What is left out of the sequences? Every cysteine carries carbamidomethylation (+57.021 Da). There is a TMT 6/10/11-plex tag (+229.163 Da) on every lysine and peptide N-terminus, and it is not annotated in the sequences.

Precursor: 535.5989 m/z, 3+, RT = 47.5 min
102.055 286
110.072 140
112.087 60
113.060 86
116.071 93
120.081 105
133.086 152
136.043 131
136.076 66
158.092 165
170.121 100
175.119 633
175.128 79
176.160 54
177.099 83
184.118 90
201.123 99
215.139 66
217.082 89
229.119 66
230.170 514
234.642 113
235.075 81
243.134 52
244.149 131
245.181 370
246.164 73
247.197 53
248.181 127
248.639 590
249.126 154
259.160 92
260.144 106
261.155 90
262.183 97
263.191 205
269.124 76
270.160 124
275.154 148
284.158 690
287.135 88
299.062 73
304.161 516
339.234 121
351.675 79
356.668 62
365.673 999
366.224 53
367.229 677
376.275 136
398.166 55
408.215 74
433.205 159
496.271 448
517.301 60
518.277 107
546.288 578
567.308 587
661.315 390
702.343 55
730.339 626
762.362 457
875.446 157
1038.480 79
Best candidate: HEAM[Dioxidation]ITDLEER
Est. probability: 90%
Other contenders: -
Modifications: dioxidation on M4
Elemental formula: C63[13C]4H110N17[15N]O25S
Intensity explained: 74%
Bonds covered: 10 of 10
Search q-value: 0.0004
Taxon: Mus musculus
Precursor neutral mass: 1603.775 Da
Annotated peaks:
- 102.055: immonium E
- 110.072: immonium H
- 112.087: immonium R-NH3
- 158.092: y1-NH3
- 175.119: y1
- 184.118: b1(2+)
- 201.123: internal DL-CO
- 215.139: internal IT
- 217.082: internal TD
- 229.119: internal DL
- 230.170: cleaved tag
- 235.075: internal AM[Dioxidation]
- 243.134: internal LE
- 248.639: b2(2+)
- 275.154: b3-H2O(2+)
- 284.158: b3(2+)
- 287.135: y2-NH3
- 304.161: y2
- 339.234: a1
- 356.668: b4-H2O(2+)
- 365.673: b4(2+)
- 367.229: b1
- 433.205: y3
- 496.271: b2
- 546.288: y4
- 567.308: b3
- 661.315: y5
- 702.343: a4
- 730.339: b4
- 762.362: y6
- 875.446: y7
- 1038.480: y8

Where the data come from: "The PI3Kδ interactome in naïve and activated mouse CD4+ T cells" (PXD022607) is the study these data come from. The sample derives from Mus musculus. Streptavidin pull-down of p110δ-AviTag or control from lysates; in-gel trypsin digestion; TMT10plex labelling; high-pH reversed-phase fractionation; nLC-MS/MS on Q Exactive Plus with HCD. Recorded for this sample: material: CD4+ T cell blasts; extract: streptavidin affinity purification; mixed: p110δ-AviTag vs control pull-down, unstimulated vs TCR-stimulated. Protein digestion was performed with trypsin. Run on Q Exactive Plus, fragmented with HCD.